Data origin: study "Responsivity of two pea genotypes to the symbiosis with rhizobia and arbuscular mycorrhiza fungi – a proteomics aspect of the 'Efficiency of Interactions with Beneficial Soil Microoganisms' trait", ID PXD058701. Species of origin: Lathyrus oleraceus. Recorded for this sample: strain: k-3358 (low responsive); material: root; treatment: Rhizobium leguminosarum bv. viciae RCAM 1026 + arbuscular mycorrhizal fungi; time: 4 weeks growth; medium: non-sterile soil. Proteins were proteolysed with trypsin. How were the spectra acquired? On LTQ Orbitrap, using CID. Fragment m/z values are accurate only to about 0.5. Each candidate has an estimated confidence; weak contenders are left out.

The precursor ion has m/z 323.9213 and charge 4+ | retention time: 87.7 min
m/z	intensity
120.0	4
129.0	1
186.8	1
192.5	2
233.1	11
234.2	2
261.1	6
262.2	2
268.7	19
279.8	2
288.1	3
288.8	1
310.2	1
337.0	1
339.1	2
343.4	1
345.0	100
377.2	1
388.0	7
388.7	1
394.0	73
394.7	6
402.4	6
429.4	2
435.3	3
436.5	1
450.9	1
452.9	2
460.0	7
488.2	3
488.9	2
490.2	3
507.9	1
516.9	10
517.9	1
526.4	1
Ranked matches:
#1 LFGGDIDKHYK 98%
PTMs: none
Chemical formula: C60H89N15O17
Monoisotopic mass: 1291.6561 Da
Share of listed intensity explained: 84%
Bond coverage: 6 of 10
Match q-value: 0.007
Measured neutral mass: 1291.656 Da
Order not shown by the fragments: I6-D7, K8-K11
What each peak is: y4²⁺ = 288.1 | y6²⁺ = 402.4 | y6³⁺ = 268.7 | y7²⁺ = 460.0 | y8²⁺ = 488.2 | y9²⁺ = 516.9 | y9³⁺ = 345.0 | y10³⁺ = 394.0 | b2 = 261.1 | b5 = 490.2 | a2 = 233.1 | immonium F = 120.0